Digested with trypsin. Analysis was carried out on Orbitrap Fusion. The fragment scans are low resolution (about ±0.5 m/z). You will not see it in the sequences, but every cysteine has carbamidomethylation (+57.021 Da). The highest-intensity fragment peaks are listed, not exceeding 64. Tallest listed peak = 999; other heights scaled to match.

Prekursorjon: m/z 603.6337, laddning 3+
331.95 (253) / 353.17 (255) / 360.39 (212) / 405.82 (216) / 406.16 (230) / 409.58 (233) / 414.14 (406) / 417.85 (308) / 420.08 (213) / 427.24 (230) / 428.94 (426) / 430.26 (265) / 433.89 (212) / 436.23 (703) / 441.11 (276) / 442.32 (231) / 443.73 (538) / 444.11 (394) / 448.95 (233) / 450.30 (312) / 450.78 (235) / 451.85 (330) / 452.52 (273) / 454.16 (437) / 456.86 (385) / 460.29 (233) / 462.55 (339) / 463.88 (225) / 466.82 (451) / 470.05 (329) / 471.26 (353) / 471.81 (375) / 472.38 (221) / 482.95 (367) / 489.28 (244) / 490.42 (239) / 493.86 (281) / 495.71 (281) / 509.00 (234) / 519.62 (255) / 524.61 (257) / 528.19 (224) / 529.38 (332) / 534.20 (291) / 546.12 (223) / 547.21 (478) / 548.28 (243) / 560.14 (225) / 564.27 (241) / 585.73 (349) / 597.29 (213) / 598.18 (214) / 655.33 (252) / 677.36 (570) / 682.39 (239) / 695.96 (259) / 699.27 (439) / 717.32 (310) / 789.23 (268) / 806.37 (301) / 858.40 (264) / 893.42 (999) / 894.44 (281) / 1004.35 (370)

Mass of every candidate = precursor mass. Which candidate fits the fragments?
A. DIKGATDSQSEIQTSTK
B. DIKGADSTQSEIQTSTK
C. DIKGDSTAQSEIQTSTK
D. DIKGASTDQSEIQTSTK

Final answer: C, DIKGDSTAQSEIQTSTK. How many b and y ions does each candidate match? 6 for A, 6 for B, 10 for C and 6 for D.

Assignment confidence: 0.99
Ions assigned: 436.23 y4 | 564.27 y5 | 677.36 y6 | 806.37 y7 | 893.42 y8 | 597.29 y11 2+ | 414.14 b4 | 529.38 b5 | 717.32 b7 | 699.27 b7-H2O | 547.21 y10 2+ or y5-NH3 | 894.44 y8 iso1